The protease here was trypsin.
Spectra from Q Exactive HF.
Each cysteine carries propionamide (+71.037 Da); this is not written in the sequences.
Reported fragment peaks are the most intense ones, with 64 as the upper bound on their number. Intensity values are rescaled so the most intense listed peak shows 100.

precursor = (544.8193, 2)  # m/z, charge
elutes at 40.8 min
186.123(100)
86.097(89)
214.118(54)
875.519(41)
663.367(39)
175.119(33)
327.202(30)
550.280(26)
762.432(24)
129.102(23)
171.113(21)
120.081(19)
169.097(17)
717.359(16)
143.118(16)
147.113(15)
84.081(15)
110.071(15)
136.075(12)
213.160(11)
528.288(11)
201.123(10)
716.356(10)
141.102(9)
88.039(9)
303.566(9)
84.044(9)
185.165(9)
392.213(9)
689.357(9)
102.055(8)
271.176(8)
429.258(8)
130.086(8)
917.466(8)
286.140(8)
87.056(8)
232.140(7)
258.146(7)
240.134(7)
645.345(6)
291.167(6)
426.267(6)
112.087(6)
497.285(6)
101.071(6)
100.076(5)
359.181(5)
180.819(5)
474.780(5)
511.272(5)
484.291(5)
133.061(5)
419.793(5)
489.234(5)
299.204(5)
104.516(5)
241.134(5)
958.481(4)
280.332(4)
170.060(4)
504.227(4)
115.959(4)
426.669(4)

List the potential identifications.
#1 NVLVIGTTGSK (very high, 99%)

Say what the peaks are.
186.123 -> a2, 86.097 -> immonium L/I, 214.118 -> b2, 875.519 -> y9, 663.367 -> y7, 327.202 -> b3, 550.280 -> y6, 762.432 -> y8, 129.102 -> y1-H2O, 171.113 -> int. IG, 143.118 -> int. IG-CO, 147.113 -> y1, 84.081 -> immonium K-NH3, 213.160 -> int. VL, 185.165 -> int. VL-CO, 392.213 -> y4, 429.258 -> y9-H2O^2, 130.086 -> y1-NH3, 87.056 -> a1, 291.167 -> y3, 426.267 -> b4, 299.204 -> a3

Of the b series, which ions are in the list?
b2, b3 and b4.

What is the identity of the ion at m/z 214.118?
That's b2 at m/z 214.118, in other words the first 2 residues (NV), charge 1+.